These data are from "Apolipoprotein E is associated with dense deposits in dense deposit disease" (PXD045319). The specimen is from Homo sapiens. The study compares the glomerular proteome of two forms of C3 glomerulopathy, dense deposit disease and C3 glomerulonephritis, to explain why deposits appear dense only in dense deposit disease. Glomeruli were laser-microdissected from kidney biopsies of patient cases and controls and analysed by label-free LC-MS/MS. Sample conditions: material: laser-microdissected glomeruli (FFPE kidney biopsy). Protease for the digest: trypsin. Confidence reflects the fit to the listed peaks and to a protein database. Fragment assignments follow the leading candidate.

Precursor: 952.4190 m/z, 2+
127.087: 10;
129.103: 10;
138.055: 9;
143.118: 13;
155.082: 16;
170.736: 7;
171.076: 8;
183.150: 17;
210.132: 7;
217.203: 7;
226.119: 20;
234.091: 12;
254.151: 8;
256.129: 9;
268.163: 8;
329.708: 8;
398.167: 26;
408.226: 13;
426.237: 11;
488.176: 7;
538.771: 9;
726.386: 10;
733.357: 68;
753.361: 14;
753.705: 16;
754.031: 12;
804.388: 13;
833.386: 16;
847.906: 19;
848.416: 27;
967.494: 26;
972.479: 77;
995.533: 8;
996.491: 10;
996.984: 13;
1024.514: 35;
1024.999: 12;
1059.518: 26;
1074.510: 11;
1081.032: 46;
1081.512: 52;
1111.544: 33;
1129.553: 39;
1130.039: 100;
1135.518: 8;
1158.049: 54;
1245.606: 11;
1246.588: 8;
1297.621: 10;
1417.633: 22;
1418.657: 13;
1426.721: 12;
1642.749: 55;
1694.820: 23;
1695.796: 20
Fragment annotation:
- y6+, 733.357
- y7+ +A, 804.388
- y9+ +PA, 972.479
- y10+ +S, 1059.518
- y11+ +W, 1245.606
- y13+ +GD, 1417.633
- y15+ +PQ, 1642.749
- y1-H2O+, 129.103
- a2+, 234.091
- internal SPA, 256.129
- internal PQGD, 398.167
- internal PTC(+57.02)E, 488.176
ID: C(+57.02)TPQGDWSPAAPTC(+57.02)EVK, high, 90%
Modified residues: carbamidomethylation on C1 and carbamidomethylation on C14; Formula: C80H122N22O28S2; Precursor mass error: -0.3 ppm; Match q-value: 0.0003